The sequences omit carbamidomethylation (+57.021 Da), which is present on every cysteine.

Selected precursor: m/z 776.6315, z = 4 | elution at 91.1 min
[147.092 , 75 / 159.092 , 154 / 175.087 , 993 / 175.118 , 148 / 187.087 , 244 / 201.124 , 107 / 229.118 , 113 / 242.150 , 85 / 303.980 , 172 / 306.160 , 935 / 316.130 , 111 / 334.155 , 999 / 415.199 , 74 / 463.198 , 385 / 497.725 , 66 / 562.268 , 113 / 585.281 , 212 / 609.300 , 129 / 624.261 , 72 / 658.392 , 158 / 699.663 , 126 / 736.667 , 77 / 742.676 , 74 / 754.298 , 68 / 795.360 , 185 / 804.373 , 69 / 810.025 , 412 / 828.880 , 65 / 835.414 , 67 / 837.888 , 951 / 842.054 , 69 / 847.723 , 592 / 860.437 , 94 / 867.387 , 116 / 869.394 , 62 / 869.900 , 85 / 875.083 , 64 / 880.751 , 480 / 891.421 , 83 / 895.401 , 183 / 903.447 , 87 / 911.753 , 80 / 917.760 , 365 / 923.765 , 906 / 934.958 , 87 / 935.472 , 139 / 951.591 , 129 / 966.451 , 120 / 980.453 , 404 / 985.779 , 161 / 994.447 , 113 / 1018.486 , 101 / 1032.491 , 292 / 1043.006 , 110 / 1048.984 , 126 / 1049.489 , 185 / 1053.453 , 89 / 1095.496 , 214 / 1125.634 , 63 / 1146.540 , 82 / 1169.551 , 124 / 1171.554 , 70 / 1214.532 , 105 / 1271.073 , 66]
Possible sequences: none found
Measured neutral mass: 3102.497 Da

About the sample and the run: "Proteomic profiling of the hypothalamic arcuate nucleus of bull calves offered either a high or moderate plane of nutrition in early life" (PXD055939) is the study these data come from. Biological source: Bos taurus. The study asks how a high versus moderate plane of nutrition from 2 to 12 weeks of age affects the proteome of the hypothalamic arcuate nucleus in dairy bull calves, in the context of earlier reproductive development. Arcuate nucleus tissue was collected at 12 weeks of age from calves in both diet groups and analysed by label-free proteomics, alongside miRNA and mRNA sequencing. Sample conditions: material: hypothalamic arcuate nucleus. Proteins were cut into peptides with trypsin. Which instrument and fragmentation? Q Exactive HF and HCD.